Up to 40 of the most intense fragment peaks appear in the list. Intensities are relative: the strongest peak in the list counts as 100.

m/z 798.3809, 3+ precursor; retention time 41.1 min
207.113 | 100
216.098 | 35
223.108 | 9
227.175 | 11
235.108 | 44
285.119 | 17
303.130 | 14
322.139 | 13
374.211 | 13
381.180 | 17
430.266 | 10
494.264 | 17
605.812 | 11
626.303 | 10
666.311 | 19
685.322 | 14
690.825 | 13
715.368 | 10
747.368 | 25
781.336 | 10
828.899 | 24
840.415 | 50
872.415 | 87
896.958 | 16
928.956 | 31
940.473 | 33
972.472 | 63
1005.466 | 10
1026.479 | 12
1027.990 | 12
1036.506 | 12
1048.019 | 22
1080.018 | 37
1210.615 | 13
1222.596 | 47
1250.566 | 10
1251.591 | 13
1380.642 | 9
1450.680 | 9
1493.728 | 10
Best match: AYSQSISYLESQVRN[Deamidated]GDISM[Oxidation]K
Match confidence: 98%
Modified residues: deamidation on N15 and oxidation on M20
Chemical formula: C101H161N27O38S
Monoisotopic mass: 2392.1217 Da
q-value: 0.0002
Residues the ladder does not order: A1-Y2, S11-Q12, V13-R14, G16-D17, S19-K21
Fragment ions:
207.113 | 100 <a2>
216.098 | 35 <int SQ>
223.108 | 9 <unassigned>
227.175 | 11 <unassigned>
235.108 | 44 <b2>
285.119 | 17 <int SQS-H2O>
303.130 | 14 <int SQS>
322.139 | 13 <b3>
374.211 | 13 <unassigned>
381.180 | 17 <y3>
430.266 | 10 <y4-CH4SO>
494.264 | 17 <y4>
605.812 | 11 <unassigned>
626.303 | 10 <y11++>
666.311 | 19 <y6>
685.322 | 14 <unassigned>
690.825 | 13 <y12++>
715.368 | 10 <y13-CH4SO++>
747.368 | 25 <y13++>
781.336 | 10 <y7>
828.899 | 24 <y14++>
840.415 | 50 <y15-CH4SO++>
872.415 | 87 <y15++>
896.958 | 16 <y16-CH4SO++>
928.956 | 31 <y16++>
940.473 | 33 <y17-CH4SO++>
972.472 | 63 <y17++>
1005.466 | 10 <unassigned>
1026.479 | 12 <unassigned>
1027.990 | 12 <y18-NH3++>
1036.506 | 12 <y9>
1048.019 | 22 <y19-CH4SO++>
1080.018 | 37 <y19++>
1210.615 | 13 <unassigned>
1222.596 | 47 <unassigned>
1250.566 | 10 <unassigned>
1251.591 | 13 <y11>
1380.642 | 9 <y12>
1450.680 | 9 <unassigned>
1493.728 | 10 <y13>

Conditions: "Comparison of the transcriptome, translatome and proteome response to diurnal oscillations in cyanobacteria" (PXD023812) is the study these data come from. The origin of the sample is Synechocystis sp. PCC 6803 substr. GT-I. Proteins were cut into peptides with trypsin. Note that the data were acquired on Q Exactive HF with HCD fragmentation.